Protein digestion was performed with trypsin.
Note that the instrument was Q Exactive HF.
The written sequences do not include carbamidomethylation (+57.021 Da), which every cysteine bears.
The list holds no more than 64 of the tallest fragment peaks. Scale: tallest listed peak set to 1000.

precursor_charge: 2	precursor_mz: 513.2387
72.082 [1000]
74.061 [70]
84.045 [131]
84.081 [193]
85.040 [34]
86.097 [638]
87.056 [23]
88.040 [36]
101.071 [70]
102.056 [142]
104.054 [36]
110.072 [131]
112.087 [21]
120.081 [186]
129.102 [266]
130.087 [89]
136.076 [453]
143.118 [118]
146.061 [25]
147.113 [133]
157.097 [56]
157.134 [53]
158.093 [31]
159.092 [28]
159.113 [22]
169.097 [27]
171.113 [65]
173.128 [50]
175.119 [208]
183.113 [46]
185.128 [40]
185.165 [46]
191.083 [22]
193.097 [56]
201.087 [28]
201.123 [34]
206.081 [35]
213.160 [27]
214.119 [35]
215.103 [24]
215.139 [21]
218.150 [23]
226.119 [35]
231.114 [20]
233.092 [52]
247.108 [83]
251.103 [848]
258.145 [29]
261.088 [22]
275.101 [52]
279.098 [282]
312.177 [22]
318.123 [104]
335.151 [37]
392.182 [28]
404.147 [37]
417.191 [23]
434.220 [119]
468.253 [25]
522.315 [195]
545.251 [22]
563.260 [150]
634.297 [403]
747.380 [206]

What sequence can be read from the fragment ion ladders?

In neutral form, the 2+ precursor at m/z 513.2387 has a mass of 1024.463 Da.

For the y series, read from the C-terminus and start from water plus a proton (19.018):
y1 175.119: +156.101 = R
y2 335.151: +160.032 = C(+57.02)
y3 434.220: +99.069 = V
y4 563.260: +129.040 = E
y5 634.297: +71.037 = A
y6 747.380: +113.083 = L/I
How far from the last y ion to MH+? 278.09 = a gap consistent with D + Y, or F + M, or M + M(+15.99)

b ions: N-terminus first, starting mass one proton (1.007):
b2 279.098: +278.091 = a gap consistent with D + Y, or F + M, or M + M(+15.99)
b3 392.182: +113.084 = L/I

Combined: <gap 278.091>LAEVCR. These steps give only the mass of each gap. Leu and Ile weigh the same, so both are written L.

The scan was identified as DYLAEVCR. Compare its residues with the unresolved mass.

The gap of 278.091 is DY, calculated 278.090.
Calculated mass 1024.465 Da; observed 1024.463 Da.

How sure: 99%
Interpreted peaks: Imm-V (72.082) | Imm-E-H2O (84.045) | Imm-L/I (86.097) | a1 (88.040) | Imm-E (102.056) | Imm-R-NH3 (112.087) | Imm-Y (136.076) | int. LA-CO (157.134) | y1-NH3 (158.093) | y1 (175.119) | int. LA (185.128) | int. AE (201.087) | a2 (251.103) | b2-H2O (261.088) | b2 (279.098) | y2-NH3 (318.123) | y2 (335.151) | b3 (392.182) | y3-NH3 (417.191) | y3 (434.220) | y4-H2O (545.251) | y4 (563.260) | y5 (634.297) | y6 (747.380)